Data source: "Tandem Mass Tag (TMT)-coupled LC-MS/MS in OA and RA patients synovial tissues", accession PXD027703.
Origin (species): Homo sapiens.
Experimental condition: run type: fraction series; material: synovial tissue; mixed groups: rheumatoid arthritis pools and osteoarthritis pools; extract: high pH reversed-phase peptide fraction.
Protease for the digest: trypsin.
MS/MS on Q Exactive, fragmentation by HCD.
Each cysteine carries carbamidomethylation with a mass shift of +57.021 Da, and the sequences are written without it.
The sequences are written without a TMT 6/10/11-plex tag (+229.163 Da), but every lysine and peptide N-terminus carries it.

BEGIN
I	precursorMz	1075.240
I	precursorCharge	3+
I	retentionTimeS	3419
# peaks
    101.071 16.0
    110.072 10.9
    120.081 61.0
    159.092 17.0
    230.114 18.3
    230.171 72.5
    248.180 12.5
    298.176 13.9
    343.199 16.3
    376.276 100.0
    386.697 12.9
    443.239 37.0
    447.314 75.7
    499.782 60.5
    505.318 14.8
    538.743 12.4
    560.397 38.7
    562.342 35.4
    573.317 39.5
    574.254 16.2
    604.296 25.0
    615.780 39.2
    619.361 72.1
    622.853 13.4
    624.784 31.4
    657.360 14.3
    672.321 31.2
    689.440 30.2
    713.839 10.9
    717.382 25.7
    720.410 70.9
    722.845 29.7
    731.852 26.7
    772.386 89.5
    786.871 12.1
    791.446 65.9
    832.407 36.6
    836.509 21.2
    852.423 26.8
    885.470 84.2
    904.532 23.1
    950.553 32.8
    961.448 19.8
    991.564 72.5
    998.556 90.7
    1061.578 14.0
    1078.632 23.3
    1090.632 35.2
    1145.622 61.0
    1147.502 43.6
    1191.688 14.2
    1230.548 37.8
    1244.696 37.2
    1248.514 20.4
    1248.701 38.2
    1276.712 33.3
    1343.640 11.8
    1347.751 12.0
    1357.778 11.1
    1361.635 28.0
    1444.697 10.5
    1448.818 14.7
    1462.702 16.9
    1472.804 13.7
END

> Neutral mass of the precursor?
With 1.00728 as the proton mass, (m/z − 1.00728) × 3 = 3222.698 Da.

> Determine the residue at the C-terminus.
K (lysine).

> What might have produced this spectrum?
CGPIDLLFVLDSSESIGLQNFEIAK
ID confidence: good

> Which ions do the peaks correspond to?
- 101.071: imm(Q)
- 120.081: imm(F)
- 230.171: tag ion
- 376.276: y1
- 447.314: y2
- 560.397: y3
- 657.360: b4
- 689.440: y4
- 772.386: b5
- 836.509: y5
- 885.470: b6
- 950.553: y6
- 998.556: b7
- 1061.578: y7-NH3
- 1145.622: b8
- 1191.688: y8
- 1244.696: b9
- 1357.778: b10
- 1472.804: b11

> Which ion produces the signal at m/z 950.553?
Peak at m/z 950.553, assigned y6: the last 6 residues (NFEIAK), charge 1+.

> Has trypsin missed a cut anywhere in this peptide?
None.